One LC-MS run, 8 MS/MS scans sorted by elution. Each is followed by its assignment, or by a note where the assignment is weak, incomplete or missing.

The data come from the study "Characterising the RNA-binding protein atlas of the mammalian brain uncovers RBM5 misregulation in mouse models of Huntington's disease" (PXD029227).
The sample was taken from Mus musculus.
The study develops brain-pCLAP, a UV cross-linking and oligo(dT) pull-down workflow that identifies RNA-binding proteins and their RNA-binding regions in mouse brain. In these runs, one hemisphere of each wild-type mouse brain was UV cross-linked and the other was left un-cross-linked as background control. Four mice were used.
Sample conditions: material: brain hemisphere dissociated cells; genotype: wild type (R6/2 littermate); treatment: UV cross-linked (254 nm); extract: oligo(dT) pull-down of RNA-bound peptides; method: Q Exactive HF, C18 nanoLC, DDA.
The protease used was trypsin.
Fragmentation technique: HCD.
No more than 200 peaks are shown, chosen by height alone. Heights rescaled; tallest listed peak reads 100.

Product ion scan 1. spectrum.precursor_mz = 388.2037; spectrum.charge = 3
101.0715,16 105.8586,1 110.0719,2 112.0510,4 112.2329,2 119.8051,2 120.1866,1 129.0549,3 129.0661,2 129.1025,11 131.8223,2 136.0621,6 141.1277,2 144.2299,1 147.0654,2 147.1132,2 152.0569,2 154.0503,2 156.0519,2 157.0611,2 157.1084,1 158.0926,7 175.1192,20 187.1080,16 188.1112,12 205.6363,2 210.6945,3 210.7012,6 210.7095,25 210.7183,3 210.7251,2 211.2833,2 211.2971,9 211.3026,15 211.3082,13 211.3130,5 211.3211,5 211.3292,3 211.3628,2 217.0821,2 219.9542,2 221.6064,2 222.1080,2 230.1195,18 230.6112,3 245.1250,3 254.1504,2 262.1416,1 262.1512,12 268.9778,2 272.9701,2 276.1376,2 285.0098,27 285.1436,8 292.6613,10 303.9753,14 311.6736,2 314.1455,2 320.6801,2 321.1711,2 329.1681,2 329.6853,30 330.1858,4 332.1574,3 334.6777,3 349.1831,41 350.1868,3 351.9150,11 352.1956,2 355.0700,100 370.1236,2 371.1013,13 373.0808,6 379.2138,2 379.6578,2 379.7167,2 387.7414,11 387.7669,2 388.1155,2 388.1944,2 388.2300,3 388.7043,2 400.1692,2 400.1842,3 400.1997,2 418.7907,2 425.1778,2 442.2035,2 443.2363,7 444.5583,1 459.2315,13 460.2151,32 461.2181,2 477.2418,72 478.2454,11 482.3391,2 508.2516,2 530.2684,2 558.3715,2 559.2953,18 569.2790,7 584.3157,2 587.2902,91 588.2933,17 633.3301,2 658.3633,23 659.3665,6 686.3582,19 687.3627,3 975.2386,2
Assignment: SGR(me2)GGSGVQSSR (high)
Identified fragments: 175.1192 y(1) | 262.1512 y(2) | 349.1831 y(3) | 477.2418 y(4) | 633.3301 y(6) | 443.2363 b(5) | 530.2684 b(6) | 587.2902 b(7) | 686.3582 b(8) | 157.1084 y(1)-H2O | 158.0926 y(1)-NH3 | 245.1250 y(2)-NH3 | 332.1574 y(3)-NH3 | 459.2315 y(4)-H2O | 460.2151 y(4)-NH3 | 230.1195 y(4)-H2O^2 | 230.6112 y(4)-NH3^2 | 569.2790 b(7)-H2O | 285.1436 b(7)-H2O^2 | 334.6777 b(8)-H2O^2 | 559.2953 a(7) | 658.3633 a(8) | 101.0715 Imm-Q | 350.1868 y(3) iso1 | 461.2181 y(4)-NH3 iso1 | 478.2454 y(4) iso1 | 588.2933 b(7) iso1 | 659.3665 a(8) iso1 | 687.3627 b(8) iso1

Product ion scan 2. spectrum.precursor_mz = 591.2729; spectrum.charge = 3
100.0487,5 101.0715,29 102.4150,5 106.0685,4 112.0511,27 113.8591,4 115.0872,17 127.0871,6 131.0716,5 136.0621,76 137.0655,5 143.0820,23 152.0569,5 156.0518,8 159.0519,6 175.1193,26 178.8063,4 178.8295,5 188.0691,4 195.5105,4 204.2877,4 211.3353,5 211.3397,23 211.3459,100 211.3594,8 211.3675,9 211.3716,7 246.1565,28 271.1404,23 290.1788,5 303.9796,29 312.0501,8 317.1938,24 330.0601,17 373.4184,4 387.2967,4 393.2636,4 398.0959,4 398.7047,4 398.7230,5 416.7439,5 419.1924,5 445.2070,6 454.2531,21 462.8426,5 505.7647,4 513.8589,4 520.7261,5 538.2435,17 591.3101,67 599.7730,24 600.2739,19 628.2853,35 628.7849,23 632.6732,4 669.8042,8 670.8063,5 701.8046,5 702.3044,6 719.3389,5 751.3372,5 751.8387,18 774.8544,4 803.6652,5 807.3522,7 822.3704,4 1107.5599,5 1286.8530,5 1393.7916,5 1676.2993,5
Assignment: AAQVM(ox)GPPDRC(triox)QHAAR (high)
Identified fragments: 175.1193 y(1) | 246.1565 y(2) | 317.1938 y(3) | 454.2531 y(4) | 445.2070 y(7)^2 | 599.7730 y(10)^2 | 628.2853 y(11)^2 | 701.8046 y(12)^2 | 751.3372 y(13)^2 | 143.0820 b(2) | 271.1404 b(3) | 669.8042 y(12)-CH4SO^2 | 719.3389 y(13)-CH4SO^2 | 115.0872 a(2) | 101.0715 Imm-Q | 600.2739 y(10)^2 iso1 | 628.7849 y(11)^2 iso1 | 702.3044 y(12)^2 iso1

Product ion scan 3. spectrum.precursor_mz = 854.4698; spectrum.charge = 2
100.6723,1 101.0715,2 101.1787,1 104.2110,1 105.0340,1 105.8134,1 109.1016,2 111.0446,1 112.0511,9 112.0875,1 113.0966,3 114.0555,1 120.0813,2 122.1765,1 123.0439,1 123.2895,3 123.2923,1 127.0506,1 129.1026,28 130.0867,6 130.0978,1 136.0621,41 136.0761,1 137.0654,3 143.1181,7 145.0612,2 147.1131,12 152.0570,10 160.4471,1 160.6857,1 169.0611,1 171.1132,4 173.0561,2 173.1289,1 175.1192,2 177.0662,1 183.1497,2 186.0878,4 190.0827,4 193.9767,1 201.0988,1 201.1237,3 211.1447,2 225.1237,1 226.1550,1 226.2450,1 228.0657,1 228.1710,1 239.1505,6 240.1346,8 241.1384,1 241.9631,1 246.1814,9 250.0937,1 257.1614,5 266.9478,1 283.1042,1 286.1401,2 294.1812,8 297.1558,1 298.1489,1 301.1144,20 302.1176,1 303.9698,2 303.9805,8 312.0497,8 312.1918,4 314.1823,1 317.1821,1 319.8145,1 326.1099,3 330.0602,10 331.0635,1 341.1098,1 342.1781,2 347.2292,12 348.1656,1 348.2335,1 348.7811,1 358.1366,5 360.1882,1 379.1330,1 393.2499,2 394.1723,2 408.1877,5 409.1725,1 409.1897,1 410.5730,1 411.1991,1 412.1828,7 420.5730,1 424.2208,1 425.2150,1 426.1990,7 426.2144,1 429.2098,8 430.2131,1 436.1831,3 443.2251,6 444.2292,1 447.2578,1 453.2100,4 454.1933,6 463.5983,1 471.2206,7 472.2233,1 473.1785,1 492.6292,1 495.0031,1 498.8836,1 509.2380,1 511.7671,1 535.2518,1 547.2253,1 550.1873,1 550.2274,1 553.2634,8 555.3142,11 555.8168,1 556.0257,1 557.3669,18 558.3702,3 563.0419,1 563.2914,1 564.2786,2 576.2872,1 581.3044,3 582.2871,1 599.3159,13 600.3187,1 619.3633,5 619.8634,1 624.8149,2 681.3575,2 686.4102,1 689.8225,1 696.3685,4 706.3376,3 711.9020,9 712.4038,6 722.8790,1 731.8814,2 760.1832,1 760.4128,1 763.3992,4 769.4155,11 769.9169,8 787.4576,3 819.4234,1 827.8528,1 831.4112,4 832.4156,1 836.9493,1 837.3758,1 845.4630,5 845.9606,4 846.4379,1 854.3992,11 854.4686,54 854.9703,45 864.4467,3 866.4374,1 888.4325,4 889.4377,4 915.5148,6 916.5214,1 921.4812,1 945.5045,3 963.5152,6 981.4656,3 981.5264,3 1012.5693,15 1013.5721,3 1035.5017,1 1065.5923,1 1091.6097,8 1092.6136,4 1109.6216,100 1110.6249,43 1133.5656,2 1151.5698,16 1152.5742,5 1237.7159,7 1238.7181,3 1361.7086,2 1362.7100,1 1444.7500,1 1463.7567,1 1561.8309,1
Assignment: GLN(deam)GQKPPGATEPITVK (very high)
Identified fragments: 147.1131 y(1) | 246.1814 y(2) | 347.2292 y(3) | 557.3669 y(5) | 686.4102 y(6) | 787.4576 y(7) | 915.5148 y(9) | 1012.5693 y(10) | 1109.6216 y(11) | 555.3142 y(11)^2 | 1237.7159 y(12) | 619.3633 y(12)^2 | 711.9020 y(14)^2 | 769.4155 y(15)^2 | 171.1132 b(2) | 286.1401 b(3) | 471.2206 b(5) | 599.3159 b(6) | 696.3685 b(7) | 921.4812 b(10) | 511.7671 b(11)^2 | 1151.5698 b(12) | 576.2872 b(12)^2 | 624.8149 b(13)^2 | 1361.7086 b(14) | 681.3575 b(14)^2 | 731.8814 b(15)^2 | 1561.8309 b(16) | 129.1026 y(1)-H2O | 130.0867 y(1)-NH3 | 228.1710 y(2)-H2O | 1091.6097 y(11)-H2O | 760.4128 y(15)-H2O^2 | 453.2100 b(5)-H2O | 454.1933 b(5)-NH3 | 581.3044 b(6)-H2O | 582.2871 b(6)-NH3 | 1133.5656 b(12)-H2O | 1444.7500 b(15)-H2O | 722.8790 b(15)-H2O^2 | 143.1181 a(2) | 443.2251 a(5) | 845.4630 precursor-H2O^2 | 854.4686 precursor^2 | 145.0612 int. N(deam)G-CO | 173.0561 int. N(deam)G | 173.1289 int. TV-CO | 183.1497 int. PI-CO | 186.0878 int. GQ | 201.1237 int. TV | 211.1447 int. PI | 226.1550 int. KP | 257.1614 int. QK | 294.1812 int. PIT-H2O | 301.1144 int. N(deam)GQ | 312.1918 int. PIT | 314.1823 int. GQK | 424.2208 int. PPGAT | 429.2098 int. N(deam)GQK | 553.2634 int. PPGATE | 101.0715 Imm-Q | 302.1176 int. N(deam)GQ iso1 | 348.2335 y(3) iso1 | 430.2131 int. N(deam)GQK iso1 | 444.2292 a(5) iso1 | 472.2233 b(5) iso1 | 555.8168 y(11)^2 iso1 | 558.3702 y(5) iso1 | 600.3187 b(6) iso1 | 619.8634 y(12)^2 iso1 | 712.4038 y(14)^2 iso1 | 769.9169 y(15)^2 iso1 | 845.9606 precursor-H2O^2 iso1 | 854.9703 precursor^2 iso1 | 916.5214 y(9) iso1 | 1013.5721 y(10) iso1 | 1092.6136 y(11)-H2O iso1 | 1110.6249 y(11) iso1 | 1152.5742 b(12) iso1 | 1238.7181 y(12) iso1 | 1362.7100 b(14) iso1

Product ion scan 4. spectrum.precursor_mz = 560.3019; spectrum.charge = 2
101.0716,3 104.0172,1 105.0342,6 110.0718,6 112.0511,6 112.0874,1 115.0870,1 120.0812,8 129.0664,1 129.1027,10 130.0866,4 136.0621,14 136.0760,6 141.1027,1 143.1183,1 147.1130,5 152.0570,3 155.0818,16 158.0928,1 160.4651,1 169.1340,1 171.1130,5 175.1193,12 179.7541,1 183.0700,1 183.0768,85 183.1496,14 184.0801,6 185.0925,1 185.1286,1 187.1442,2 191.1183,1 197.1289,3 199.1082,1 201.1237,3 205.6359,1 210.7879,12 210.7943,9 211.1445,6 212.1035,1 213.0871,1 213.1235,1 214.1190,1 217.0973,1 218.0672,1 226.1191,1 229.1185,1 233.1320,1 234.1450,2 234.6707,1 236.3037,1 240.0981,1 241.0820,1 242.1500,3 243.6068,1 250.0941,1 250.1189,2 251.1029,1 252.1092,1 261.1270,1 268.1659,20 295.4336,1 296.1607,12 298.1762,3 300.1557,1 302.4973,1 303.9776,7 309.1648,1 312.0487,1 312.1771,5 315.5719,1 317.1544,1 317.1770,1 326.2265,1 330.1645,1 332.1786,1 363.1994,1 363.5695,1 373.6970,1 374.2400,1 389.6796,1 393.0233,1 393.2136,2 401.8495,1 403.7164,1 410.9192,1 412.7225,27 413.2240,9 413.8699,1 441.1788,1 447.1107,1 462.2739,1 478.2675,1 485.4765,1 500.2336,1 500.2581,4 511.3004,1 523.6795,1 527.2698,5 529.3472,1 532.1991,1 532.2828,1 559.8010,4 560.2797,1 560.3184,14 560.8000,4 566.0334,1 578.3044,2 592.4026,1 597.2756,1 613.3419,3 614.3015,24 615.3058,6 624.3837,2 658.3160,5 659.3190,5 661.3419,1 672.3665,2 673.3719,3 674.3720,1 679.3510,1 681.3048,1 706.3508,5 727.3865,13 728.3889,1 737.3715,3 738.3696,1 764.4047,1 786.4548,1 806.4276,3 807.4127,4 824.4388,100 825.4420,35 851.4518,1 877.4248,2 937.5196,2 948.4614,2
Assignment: (fo)-GPLPLSSQHR (high)
Identified fragments: 175.1193 y(1) | 312.1771 y(2) | 527.2698 y(4) | 614.3015 y(5) | 727.3865 y(6) | 824.4388 y(7) | 412.7225 y(7)^2 | 937.5196 y(8) | 183.0768 b(2) | 296.1607 b(3) | 393.2136 b(4) | 158.0928 y(1)-NH3 | 597.2756 y(5)-NH3 | 806.4276 y(7)-H2O | 807.4127 y(7)-NH3 | 403.7164 y(7)-H2O^2 | 155.0818 a(2) | 268.1659 a(3) | 183.1496 int. PL-CO | 201.1237 int. LS | 211.1445 int. PL | 298.1762 int. PLS | 101.0716 Imm-Q | 110.0718 Imm-H | 112.0874 Imm-R-NH3 | 184.0801 b(2) iso1 | 413.2240 y(7)^2 iso1 | 615.3058 y(5) iso1 | 728.3889 y(6) iso1 | 825.4420 y(7) iso1

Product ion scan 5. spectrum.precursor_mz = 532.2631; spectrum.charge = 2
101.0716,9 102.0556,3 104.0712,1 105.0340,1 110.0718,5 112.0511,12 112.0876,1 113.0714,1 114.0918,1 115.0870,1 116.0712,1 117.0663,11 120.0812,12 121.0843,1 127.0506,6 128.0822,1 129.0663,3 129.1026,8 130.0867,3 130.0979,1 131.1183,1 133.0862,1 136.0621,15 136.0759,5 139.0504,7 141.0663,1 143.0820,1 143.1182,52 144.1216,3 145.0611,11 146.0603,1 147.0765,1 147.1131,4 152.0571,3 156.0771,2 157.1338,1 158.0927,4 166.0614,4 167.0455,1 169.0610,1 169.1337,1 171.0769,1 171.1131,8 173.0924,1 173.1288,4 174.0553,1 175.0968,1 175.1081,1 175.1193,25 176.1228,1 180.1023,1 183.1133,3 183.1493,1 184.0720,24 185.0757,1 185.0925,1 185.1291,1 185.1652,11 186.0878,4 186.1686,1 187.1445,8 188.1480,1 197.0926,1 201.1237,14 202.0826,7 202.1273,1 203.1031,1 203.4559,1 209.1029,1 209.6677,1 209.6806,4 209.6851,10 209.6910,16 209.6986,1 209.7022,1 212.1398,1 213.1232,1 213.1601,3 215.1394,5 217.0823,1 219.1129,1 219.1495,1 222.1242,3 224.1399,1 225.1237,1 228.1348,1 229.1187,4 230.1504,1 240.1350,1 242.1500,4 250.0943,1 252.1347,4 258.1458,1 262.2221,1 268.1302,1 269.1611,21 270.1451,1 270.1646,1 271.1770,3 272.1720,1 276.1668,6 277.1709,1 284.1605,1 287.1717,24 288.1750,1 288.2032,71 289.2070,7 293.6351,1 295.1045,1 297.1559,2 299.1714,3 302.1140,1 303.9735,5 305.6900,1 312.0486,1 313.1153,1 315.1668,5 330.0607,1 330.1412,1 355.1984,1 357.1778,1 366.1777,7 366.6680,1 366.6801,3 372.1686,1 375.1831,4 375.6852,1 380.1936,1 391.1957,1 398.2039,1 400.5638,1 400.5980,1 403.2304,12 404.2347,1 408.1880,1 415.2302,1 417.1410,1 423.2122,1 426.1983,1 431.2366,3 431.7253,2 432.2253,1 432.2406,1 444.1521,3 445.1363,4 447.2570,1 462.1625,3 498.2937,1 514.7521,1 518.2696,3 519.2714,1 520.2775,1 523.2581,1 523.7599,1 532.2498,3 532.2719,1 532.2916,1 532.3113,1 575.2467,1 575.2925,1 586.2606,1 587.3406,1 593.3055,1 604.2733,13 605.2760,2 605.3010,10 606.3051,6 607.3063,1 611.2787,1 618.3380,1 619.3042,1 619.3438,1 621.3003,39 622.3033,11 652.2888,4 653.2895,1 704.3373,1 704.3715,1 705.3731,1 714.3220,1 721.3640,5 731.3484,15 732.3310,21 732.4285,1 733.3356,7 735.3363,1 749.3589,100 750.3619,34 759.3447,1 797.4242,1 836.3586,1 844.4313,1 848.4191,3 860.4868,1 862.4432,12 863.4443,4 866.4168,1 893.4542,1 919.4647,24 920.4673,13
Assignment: GSGIQW(diox)DLR (high)
Identified fragments: 175.1193 y(1) | 288.2032 y(2) | 403.2304 y(3) | 621.3003 y(4) | 749.3589 y(5) | 375.1831 y(5)^2 | 862.4432 y(6) | 431.7253 y(6)^2 | 919.4647 y(7) | 145.0611 b(2) | 202.0826 b(3) | 315.1668 b(4) | 158.0927 y(1)-NH3 | 271.1770 y(2)-NH3 | 604.2733 y(4)-NH3 | 731.3484 y(5)-H2O | 732.3310 y(5)-NH3 | 366.1777 y(5)-H2O^2 | 366.6680 y(5)-NH3^2 | 844.4313 y(6)-H2O | 423.2122 y(6)-NH3^2 | 127.0506 b(2)-H2O | 184.0720 b(3)-H2O | 297.1559 b(4)-H2O | 426.1983 b(5)-NH3 | 117.0663 a(2) | 287.1717 a(4) | 523.2581 precursor-H2O^2 | 143.1182 int. GI-CO | 171.1131 int. GI | 201.1237 int. DL-CO | 229.1187 int. DL | 240.1350 int. SGI-H2O | 242.1500 int. IQ | 258.1458 int. SGI | 299.1714 int. GIQ | 462.1625 int. QW(diox)D | 575.2467 int. IQW(diox)D | 101.0716 Imm-Q | 112.0876 Imm-R-NH3 | 144.1216 int. GI-CO iso1 | 176.1228 y(1) iso1 | 185.0757 b(3)-H2O iso1 | 202.1273 int. DL-CO iso1 | 288.1750 a(4) iso1 | 289.2070 y(2) iso1 | 366.6801 y(5)-H2O^2 iso1 | 375.6852 y(5)^2 iso1 | 404.2347 y(3) iso1 | 432.2253 y(6)^2 iso1 | 523.7599 precursor-H2O^2 iso1 | 605.2760 y(4)-NH3 iso1 | 622.3033 y(4) iso1 | 733.3356 y(5)-NH3 iso1 | 750.3619 y(5) iso1 | 863.4443 y(6) iso1 | 920.4673 y(7) iso1

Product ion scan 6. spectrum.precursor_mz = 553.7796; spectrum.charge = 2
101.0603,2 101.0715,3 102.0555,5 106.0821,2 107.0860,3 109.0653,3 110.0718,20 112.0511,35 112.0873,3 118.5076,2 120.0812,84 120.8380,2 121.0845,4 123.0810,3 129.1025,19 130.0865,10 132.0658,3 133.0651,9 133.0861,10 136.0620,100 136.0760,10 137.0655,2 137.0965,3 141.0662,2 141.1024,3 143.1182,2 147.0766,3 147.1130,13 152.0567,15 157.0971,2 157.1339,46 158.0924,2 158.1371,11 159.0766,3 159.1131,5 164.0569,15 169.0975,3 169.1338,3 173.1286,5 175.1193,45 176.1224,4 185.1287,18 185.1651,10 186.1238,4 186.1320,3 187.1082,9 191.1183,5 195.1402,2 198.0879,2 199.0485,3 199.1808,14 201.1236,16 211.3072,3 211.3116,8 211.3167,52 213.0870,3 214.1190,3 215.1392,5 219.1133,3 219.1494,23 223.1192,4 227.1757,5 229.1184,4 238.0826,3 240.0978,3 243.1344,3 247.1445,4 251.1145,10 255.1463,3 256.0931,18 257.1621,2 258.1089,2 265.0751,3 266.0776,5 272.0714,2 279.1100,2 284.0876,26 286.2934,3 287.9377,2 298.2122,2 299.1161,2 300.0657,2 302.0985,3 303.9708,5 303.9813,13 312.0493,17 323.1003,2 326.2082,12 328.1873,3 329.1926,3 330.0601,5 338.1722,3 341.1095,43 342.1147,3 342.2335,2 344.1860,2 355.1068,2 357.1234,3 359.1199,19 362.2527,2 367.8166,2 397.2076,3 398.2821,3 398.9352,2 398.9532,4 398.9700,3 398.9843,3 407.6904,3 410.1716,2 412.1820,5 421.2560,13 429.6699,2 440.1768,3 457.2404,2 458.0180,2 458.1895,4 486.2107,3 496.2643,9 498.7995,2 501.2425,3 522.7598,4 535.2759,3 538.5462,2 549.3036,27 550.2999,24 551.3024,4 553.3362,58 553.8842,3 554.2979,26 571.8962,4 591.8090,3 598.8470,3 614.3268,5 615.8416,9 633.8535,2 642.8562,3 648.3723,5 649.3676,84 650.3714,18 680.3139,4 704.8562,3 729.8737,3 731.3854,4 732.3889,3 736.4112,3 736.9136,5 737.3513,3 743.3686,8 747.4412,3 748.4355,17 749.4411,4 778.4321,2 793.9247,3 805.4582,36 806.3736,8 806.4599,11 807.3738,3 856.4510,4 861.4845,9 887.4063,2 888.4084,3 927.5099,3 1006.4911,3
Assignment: (fo)-DGTGVVEFVR (moderate)
Identified fragments: 175.1193 y(1) | 421.2560 y(3) | 550.2999 y(4) | 649.3676 y(5) | 748.4355 y(6) | 805.4582 y(7) | 302.0985 b(3) | 359.1199 b(4) | 458.1895 b(5) | 158.0924 y(1)-NH3 | 257.1621 y(2)-NH3 | 284.0876 b(3)-H2O | 341.1095 b(4)-H2O | 440.1768 b(5)-H2O | 328.1873 int. VVE | 102.0555 Imm-E | 112.0873 Imm-R-NH3 | 120.0812 Imm-F | 121.0845 Imm-F iso1 | 176.1224 y(1) iso1 | 342.1147 b(4)-H2O iso1 | 551.3024 y(4) iso1 | 650.3714 y(5) iso1 | 749.4411 y(6) iso1 | 806.4599 y(7) iso1

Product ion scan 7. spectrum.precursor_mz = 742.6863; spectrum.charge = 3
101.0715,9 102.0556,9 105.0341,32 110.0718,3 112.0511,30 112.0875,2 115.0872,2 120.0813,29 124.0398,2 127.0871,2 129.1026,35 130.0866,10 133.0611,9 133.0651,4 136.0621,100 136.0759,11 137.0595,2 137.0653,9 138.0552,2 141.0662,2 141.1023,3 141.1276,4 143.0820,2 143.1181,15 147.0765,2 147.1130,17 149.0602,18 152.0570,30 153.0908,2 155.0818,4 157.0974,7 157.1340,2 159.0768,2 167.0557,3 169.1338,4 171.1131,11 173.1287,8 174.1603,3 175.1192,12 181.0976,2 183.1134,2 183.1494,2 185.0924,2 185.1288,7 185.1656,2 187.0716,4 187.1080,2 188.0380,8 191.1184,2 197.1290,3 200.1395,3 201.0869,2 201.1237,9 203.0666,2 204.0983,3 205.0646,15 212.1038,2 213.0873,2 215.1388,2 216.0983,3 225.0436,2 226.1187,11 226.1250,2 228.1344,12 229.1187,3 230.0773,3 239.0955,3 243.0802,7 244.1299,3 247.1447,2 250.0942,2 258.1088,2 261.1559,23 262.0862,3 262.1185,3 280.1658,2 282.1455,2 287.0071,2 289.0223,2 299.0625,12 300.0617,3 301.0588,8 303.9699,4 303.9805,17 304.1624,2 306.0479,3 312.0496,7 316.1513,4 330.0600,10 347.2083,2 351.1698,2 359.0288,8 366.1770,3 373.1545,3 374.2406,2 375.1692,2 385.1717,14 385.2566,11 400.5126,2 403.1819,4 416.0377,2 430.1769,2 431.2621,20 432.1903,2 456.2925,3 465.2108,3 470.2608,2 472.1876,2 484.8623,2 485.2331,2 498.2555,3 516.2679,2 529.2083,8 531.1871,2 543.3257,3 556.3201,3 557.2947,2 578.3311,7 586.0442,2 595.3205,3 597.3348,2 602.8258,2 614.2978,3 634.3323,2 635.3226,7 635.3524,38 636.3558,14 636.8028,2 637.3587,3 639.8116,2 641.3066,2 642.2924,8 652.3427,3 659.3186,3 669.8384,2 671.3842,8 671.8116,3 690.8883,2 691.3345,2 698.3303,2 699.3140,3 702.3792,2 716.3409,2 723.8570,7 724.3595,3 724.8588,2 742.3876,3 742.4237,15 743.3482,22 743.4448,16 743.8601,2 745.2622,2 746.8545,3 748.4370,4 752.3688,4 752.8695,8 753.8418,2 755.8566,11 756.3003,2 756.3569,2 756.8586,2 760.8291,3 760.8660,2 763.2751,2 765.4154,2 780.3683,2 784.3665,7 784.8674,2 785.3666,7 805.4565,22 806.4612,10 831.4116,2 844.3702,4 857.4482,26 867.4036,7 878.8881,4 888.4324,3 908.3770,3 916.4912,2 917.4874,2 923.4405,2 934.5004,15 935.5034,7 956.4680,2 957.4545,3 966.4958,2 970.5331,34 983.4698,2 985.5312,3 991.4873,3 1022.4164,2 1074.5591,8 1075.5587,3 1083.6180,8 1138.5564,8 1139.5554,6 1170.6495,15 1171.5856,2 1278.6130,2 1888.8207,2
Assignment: GIGM(ox)GNLGPAGM(diox)GMEGIGFGINK (low); GIGM(ox)GNLGPAGMGM(diox)EGIGFGINK (low)
Identified fragments (first sequence): 147.1130 y(1) | 261.1559 y(2) | 374.2406 y(3) | 431.2621 y(4) | 578.3311 y(5) | 635.3524 y(6) | 748.4370 y(7) | 805.4565 y(8) | 934.5004 y(9) | 671.8116 y(13)^2 | 755.8566 y(15)^2 | 784.3665 y(16)^2 | 171.1131 b(2) | 228.1344 b(3) | 375.1692 b(4) | 432.1903 b(5) | 659.3186 b(7) | 716.3409 b(8) | 129.1026 y(1)-H2O | 130.0866 y(1)-NH3 | 244.1299 y(2)-NH3 | 916.4912 y(9)-H2O | 746.8545 y(15)-H2O^2 | 529.2083 b(6)-NH3 | 595.3205 b(7)-CH4SO | 641.3066 b(7)-H2O | 642.2924 b(7)-NH3 | 652.3427 b(8)-CH4SO | 698.3303 b(8)-H2O | 699.3140 b(8)-NH3 | 867.4036 b(10)-NH3 | 923.4405 b(11)-H2O | 143.1181 a(2) | 200.1395 a(3) | 226.1187 int. GPA | 262.0862 int. GM(ox)G | 262.1185 int. GFG | 102.0556 Imm-E | 120.0813 Imm-F | 636.3558 y(6) iso1 | 637.3587 y(6) iso2 | 756.3569 y(15)^2 iso1 | 756.8586 y(15)^2 iso2 | 784.8674 y(16)^2 iso1 | 806.4612 y(8) iso1 | 917.4874 y(9)-H2O iso1 | 935.5034 y(9) iso1

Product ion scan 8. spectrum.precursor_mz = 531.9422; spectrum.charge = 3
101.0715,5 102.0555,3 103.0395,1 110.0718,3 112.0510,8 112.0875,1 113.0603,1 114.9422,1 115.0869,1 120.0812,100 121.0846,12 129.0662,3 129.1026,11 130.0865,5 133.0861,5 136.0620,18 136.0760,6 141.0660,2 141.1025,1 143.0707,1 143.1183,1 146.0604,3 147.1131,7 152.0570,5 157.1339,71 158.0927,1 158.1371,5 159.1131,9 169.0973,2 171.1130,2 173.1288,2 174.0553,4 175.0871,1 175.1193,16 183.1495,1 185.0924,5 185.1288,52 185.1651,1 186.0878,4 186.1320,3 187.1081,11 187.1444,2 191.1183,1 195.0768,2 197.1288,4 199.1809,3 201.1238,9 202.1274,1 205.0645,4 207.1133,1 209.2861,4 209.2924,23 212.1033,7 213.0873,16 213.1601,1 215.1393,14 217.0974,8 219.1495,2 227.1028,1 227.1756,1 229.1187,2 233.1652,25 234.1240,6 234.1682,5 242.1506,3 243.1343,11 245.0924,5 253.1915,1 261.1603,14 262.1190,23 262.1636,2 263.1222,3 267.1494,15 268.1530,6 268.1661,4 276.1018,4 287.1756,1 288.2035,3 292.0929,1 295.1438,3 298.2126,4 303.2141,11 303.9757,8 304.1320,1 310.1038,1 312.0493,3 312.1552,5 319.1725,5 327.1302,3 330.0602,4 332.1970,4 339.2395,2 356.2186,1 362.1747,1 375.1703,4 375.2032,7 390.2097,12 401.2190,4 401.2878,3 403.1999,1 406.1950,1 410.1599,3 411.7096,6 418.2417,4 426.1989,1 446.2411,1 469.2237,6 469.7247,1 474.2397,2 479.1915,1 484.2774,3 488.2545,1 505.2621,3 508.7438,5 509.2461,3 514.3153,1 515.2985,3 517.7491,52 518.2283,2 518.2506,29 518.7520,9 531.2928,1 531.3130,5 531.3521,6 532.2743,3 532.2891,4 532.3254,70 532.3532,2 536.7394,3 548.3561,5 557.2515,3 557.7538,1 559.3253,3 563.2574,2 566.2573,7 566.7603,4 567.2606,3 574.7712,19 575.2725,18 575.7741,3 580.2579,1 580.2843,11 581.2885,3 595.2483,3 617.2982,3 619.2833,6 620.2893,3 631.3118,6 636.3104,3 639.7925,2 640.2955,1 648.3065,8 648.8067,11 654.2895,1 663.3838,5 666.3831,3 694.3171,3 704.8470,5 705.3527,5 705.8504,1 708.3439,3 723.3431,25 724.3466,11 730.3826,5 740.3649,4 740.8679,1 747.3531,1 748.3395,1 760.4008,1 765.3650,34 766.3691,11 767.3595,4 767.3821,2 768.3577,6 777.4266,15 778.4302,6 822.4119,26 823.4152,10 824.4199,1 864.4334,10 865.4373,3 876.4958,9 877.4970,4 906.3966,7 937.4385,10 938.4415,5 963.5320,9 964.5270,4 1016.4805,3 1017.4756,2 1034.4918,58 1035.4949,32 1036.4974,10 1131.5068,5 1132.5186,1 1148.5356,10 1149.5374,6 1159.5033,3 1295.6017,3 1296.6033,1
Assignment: LEIAGM(ox)VVGQW(kyn)AGSR (low)
Identified fragments: 175.1193 y(1) | 319.1725 y(3) | 390.2097 y(4) | 580.2843 y(5) | 708.3439 y(6) | 765.3650 y(7) | 864.4334 y(8) | 243.1343 b(2) | 356.2186 b(3) | 484.2774 b(5) | 631.3118 b(6) | 730.3826 b(7) | 158.0927 y(1)-NH3 | 563.2574 y(5)-NH3 | 747.3531 y(7)-H2O | 748.3395 y(7)-NH3 | 666.3831 b(7)-CH4SO | 215.1393 a(2) | 101.0715 Imm-Q | 102.0555 Imm-E | 112.0875 Imm-R-NH3 | 581.2885 y(5) iso1 | 766.3691 y(7) iso1 | 865.4373 y(8) iso1